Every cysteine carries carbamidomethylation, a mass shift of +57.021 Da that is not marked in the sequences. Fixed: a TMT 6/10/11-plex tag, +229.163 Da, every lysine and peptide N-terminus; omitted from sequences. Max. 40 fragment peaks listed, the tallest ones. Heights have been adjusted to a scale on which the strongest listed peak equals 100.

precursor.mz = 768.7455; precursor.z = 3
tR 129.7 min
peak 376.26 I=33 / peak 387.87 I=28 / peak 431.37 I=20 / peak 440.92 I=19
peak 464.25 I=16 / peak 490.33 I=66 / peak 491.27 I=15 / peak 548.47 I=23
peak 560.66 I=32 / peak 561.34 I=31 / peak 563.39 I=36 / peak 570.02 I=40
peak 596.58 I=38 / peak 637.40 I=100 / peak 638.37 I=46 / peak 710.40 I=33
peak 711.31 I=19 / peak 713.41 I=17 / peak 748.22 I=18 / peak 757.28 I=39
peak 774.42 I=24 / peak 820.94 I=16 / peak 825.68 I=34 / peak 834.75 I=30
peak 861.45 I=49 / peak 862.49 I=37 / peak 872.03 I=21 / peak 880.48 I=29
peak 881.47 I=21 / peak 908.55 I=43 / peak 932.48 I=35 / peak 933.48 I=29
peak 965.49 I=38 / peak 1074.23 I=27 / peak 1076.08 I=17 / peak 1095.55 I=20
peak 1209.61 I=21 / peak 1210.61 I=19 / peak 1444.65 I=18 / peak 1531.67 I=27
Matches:
1) YAVFGLGNSAYASHFNK (prob. 99%)
Formula: C102[13C]8H160N24[15N]2O28 | Intensity explained: 64% | Bonds covered: 12 of 16 | Species: Homo sapiens | Measured neutral mass: 2303.215 Da | Order taken from the database: Y1-A2, G5-L6, G7-S9
Identified fragments: y_3 = 637.40; y_2 = 490.33; y_5 = 861.45; y_3 isotope = 638.37; b_9 2+ = 570.02; b_10-H2O 2+ = 596.58; b_3 = 563.39; y_6 = 932.48; y_1 = 376.26; b_4 = 710.40; b_14 2+ = 834.75; b_6 = 880.48; y_4 2+ = 387.87; y_4 = 774.42; y_7 2+ = 548.47; b_10 = 1209.61; b_6 isotope = 881.47; y_5 2+ = 431.37; y_7 = 1095.55; b_6 2+ = 440.92; b_4 isotope = 711.31; b_10 isotope = 1210.61; b_2 = 464.25; y_2 isotope = 491.27

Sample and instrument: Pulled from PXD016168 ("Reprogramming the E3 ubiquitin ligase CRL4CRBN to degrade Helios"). The sample comes from Homo sapiens. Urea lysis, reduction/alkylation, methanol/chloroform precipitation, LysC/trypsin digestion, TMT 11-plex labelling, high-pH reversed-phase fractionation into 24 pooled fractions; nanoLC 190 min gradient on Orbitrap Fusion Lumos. Recorded for this sample: run type: fraction series; strain: Jurkat; material: cells; health: T-cell acute lymphoblastic leukemia cell line; time: 4 hours; tmt channels: vehicle (DMSO) x3, ALV1 1 µM, ALV2 1 µM; fraction: 4. The enzyme used for digestion was trypsin. Spectra were acquired by CID fragmentation; the instrument was Orbitrap Fusion Lumos. The fragment scans are low resolution (about ±0.5 m/z).